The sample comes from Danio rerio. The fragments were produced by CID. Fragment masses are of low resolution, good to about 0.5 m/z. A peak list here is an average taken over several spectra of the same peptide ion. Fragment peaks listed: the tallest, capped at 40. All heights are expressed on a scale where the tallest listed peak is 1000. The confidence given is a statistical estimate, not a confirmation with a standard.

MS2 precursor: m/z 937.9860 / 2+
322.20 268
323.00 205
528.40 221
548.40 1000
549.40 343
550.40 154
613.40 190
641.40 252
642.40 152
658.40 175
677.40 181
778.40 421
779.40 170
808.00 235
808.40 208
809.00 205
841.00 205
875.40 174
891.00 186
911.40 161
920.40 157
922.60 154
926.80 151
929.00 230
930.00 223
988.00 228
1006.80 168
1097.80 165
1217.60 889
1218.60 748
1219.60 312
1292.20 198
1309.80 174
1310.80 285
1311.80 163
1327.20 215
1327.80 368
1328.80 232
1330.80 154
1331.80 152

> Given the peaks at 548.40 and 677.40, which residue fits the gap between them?
Between the peaks lies a gap of 129.00, matching glutamate (E), for which the residue mass is 129.04.

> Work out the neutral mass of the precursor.
Result 1873.957 Da; calc: (m/z − 1.00728) × 2.

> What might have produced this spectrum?
LFIGNLPNDITEPEFR
Probability correct: 0.99

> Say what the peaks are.
548.40,y_4
1217.60,y_10
1218.60,y_10 M+1
778.40,y_6
1327.80,b_12
549.40,y_4 M+1
1310.80,b_12-NH3
322.20,y_2
641.40,b_6-NH3
808.00,y_14++
1328.80,b_12 M+1
929.00,parent-H2O++
528.40,b_5-NH3
677.40,y_5
658.40,b_6
1309.80,b_12-H2O
779.40,y_6 M+1
1097.80,b_10
1311.80,b_12-NH3 M+1
1330.80,y_11
1331.80,y_11 M+1

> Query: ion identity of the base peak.
That peak, m/z 548.40, is y_4: the last 4 residues (PEFR), charge 1+.

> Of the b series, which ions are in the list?
b6, b10 and b12.

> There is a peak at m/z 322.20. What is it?
The peak at m/z 322.20 belongs to y_2, i.e. the last 2 residues (FR), charge 1+.

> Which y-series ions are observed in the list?
y2, y4, y5, y6, y10, y11 and y14.